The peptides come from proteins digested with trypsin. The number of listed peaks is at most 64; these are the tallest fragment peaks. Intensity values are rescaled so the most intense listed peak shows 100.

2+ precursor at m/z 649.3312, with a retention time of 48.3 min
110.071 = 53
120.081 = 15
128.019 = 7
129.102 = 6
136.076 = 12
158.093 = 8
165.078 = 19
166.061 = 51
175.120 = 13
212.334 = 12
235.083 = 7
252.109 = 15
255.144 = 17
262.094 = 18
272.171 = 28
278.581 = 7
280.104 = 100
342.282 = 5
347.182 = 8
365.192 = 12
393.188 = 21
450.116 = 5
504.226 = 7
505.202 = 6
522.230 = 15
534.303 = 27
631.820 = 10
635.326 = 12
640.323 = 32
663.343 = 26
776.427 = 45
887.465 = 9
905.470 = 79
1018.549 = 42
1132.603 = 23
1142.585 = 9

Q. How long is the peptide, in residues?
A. The peptide has 10 residues.

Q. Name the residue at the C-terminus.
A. It is arginine (R).

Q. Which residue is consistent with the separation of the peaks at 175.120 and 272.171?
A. Here the gap is 97.051, a match for proline (P) with its residue mass of 97.053.

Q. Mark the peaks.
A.
* 175.120 = y1 +R
* 272.171 = y2 +P
* 534.303 = y4 +YV
* 663.343 = y5 +E
* 776.427 = y6 +I
* 905.470 = y7 +E
* 1018.549 = y8 +I
* 1132.603 = y9 +N
* 166.061 = b1 +[Formyl]-H
* 280.104 = b2 +N
* 393.188 = b3 +I
* 522.230 = b4 +E
* 635.326 = b5 +I
* 158.093 = y1-NH3
* 255.144 = y2-NH3
* 887.465 = y7-H2O
* 262.094 = b2-H2O
* 504.226 = b4-H2O
* 505.202 = b4-NH3
* 252.109 = a2
* 365.192 = a3
* 640.323 = precursor-H2O++
* 110.071 = immonium H
* 136.076 = immonium Y

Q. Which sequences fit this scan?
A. [Formyl]-HNIEIEYVPR
Assignment confidence: 90%

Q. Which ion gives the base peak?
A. The signal at m/z 280.104 is annotated b2: the first 2 residues (HN), charge 1+.